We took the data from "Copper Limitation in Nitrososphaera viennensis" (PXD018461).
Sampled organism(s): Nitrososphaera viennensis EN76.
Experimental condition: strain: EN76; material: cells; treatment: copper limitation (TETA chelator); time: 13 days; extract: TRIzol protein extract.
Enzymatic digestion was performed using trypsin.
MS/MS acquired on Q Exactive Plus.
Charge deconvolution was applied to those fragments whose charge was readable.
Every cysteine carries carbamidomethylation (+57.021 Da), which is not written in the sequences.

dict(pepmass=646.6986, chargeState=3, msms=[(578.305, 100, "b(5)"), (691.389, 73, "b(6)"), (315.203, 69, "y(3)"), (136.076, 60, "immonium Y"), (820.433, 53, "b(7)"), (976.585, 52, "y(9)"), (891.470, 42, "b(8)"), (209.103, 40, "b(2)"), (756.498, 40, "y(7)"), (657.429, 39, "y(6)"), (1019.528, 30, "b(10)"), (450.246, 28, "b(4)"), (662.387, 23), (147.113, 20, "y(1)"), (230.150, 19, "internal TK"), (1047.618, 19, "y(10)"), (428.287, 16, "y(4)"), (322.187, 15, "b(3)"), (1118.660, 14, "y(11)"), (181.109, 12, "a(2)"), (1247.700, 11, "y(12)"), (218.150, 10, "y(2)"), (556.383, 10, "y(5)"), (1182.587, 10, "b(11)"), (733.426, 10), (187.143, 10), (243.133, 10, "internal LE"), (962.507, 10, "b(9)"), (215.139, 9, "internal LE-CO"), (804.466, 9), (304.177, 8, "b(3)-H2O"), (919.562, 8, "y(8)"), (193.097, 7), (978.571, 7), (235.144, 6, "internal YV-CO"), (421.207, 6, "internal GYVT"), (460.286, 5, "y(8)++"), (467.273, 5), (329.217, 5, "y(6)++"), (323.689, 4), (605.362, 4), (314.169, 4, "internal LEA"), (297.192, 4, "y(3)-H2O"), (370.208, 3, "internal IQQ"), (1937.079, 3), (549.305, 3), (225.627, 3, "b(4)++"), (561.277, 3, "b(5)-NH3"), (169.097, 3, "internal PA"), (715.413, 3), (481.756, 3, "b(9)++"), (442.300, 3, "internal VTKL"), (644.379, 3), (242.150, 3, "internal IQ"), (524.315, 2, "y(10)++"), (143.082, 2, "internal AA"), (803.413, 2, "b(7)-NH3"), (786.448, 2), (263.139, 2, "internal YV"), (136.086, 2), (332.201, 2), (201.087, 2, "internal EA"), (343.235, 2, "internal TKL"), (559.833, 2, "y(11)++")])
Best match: HAIQQLEAAGYVTKLPAK, 99%
Chemical formula: C88H144N24O25; Bond coverage: 16 of 17; Source protein: Small ribosomal subunit protein eS19 (rps19e, A0A060HNG4); Position in protein: 100-117